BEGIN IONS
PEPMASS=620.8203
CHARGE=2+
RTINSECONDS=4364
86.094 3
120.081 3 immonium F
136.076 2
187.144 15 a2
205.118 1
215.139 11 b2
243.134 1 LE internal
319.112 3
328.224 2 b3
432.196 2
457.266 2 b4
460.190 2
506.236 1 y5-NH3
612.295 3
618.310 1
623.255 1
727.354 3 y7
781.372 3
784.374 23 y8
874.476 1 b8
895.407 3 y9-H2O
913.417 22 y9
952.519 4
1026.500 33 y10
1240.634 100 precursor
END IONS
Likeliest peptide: TLLEGGFRGSGF (confidence 0.90)
Modified residues: none | Precursor mass error: +1.0 ppm | Matched intensity: 90% | Backbone bonds with an ion: 5 of 11 | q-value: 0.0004 | Source protein: E3 ubiquitin-protein ligase RNF220 (RNF220, Q5VTB9) | Residues: 368-379 | Taxon: Homo sapiens

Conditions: Sample organism: Homo sapiens. Sample details: run type: fraction series; strain: SK-N-MC expressing HLA-A*02:01; material: cells; health: Ewing sarcoma; treatment: untreated; extract: HLA class I peptides (bb7.2 immunoprecipitation); fraction: 5. Enzyme: none (no digestion step). Instrument of acquisition: Orbitrap Fusion.